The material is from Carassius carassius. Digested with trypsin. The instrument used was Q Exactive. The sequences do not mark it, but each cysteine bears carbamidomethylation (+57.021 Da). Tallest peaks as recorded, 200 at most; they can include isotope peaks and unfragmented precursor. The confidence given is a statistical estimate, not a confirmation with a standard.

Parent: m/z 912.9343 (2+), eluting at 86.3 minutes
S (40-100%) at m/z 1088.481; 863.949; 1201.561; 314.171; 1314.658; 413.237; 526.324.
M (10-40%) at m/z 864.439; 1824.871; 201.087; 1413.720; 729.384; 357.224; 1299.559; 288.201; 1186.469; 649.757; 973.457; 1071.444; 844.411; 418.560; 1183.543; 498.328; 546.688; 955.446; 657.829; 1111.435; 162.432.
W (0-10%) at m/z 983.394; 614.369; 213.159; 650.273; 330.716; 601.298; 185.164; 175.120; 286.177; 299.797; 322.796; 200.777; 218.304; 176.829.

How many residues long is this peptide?
A total of 15 residues.

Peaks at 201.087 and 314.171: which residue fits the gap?
A residue mass of 113.084, that of leucine or isoleucine (L/I), matches the observed gap of 113.084.

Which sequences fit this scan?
{"AEIVLIDEDDEKS(ph)LR": "99%"}

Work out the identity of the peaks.
m/z 1088.481: y9-H3PO4
m/z 863.949: precursor-H3PO4²⁺
m/z 1201.561: y10-H3PO4
m/z 314.171: b3
m/z 1314.658: y11-H3PO4
m/z 413.237: b4
m/z 526.324: b5
m/z 1824.871: precursor
m/z 201.087: b2
m/z 1413.720: y12-H3PO4
m/z 729.384: y6-H3PO4
m/z 357.224: y3-H3PO4
m/z 1299.559: y10
m/z 288.201: y2
m/z 1186.469: y9
m/z 973.457: y8-H3PO4
m/z 1071.444: y8
m/z 844.411: y7-H3PO4
m/z 498.328: a5
m/z 657.829: y11-H3PO4²⁺
m/z 614.369: y5-H3PO4
m/z 213.159: internal-IV
m/z 650.273: y10²⁺
m/z 601.298: y10-H3PO4²⁺
m/z 185.164: internal-IV-CO
m/z 175.120: y1
m/z 286.177: a3